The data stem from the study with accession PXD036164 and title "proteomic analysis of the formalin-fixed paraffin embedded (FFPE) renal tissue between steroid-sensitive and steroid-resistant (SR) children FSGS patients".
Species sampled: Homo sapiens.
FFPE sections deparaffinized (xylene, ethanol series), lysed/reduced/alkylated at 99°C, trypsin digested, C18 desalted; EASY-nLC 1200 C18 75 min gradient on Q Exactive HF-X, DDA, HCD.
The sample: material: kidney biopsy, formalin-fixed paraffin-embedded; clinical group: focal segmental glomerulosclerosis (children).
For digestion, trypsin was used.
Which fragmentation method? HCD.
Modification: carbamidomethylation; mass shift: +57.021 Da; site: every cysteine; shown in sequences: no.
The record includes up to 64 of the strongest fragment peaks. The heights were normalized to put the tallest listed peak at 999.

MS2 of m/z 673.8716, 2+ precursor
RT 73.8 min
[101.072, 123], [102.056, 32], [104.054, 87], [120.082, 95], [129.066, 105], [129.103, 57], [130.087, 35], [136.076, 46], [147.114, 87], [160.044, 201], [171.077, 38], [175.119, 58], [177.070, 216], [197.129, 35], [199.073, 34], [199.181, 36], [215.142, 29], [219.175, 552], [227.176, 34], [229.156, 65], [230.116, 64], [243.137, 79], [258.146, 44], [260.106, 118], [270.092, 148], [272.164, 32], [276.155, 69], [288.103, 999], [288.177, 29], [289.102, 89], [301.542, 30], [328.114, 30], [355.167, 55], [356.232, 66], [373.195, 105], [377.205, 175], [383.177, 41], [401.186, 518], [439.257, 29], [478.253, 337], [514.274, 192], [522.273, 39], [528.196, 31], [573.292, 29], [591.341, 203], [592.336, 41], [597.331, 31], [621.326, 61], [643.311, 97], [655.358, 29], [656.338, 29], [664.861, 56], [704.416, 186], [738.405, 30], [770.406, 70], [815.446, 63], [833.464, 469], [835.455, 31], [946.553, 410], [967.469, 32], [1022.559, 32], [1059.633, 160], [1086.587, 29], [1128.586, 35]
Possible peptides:
- (fo)-MQLLEIITTEK (90%)
Molecular formula: C59H103N13O20S; Calculated monoisotopic mass: 1345.7163 Da; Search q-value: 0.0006; Species: Homo sapiens; Neutral mass: 1345.729 Da; Residues whose order the peaks leave open: none
Assignments:
[101.072, 123] = Q immonium, [102.056, 32] = E immonium, [104.054, 87] = M immonium, [120.082, 95] = unassigned, [129.066, 105] = unassigned, [129.103, 57] = y1-H2O, [130.087, 35] = y1-NH3, [136.076, 46] = unassigned, [147.114, 87] = y1, [160.044, 201] = b1, [171.077, 38] = unassigned, [175.119, 58] = unassigned, [177.070, 216] = unassigned, [197.129, 35] = IT-H2O internal, [199.073, 34] = unassigned, [199.181, 36] = LL-CO internal, [215.142, 29] = IT internal, [219.175, 552] = unassigned, [227.176, 34] = LL internal, [229.156, 65] = unassigned, [230.116, 64] = unassigned, [243.137, 79] = LE internal, [258.146, 44] = y2-H2O, [260.106, 118] = a2, [270.092, 148] = b2-H2O, [272.164, 32] = unassigned, [276.155, 69] = y2, [288.103, 999] = b2, [288.177, 29] = unassigned, [289.102, 89] = unassigned, [301.542, 30] = unassigned, [328.114, 30] = unassigned, [355.167, 55] = unassigned, [356.232, 66] = unassigned, [373.195, 105] = a3, [377.205, 175] = y3, [383.177, 41] = b3-H2O, [401.186, 518] = b3, [439.257, 29] = unassigned, [478.253, 337] = y4, [514.274, 192] = b4, [522.273, 39] = unassigned, [528.196, 31] = unassigned, [573.292, 29] = unassigned, [591.341, 203] = y5, [592.336, 41] = unassigned, [597.331, 31] = unassigned, [621.326, 61] = unassigned, [643.311, 97] = b5, [655.358, 29] = unassigned, [656.338, 29] = unassigned, [664.861, 56] = precursor-H2O^2, [704.416, 186] = y6, [738.405, 30] = unassigned, [770.406, 70] = unassigned, [815.446, 63] = y7-H2O, [833.464, 469] = y7, [835.455, 31] = unassigned, [946.553, 410] = y8, [967.469, 32] = unassigned, [1022.559, 32] = unassigned, [1059.633, 160] = y9, [1086.587, 29] = unassigned, [1128.586, 35] = unassigned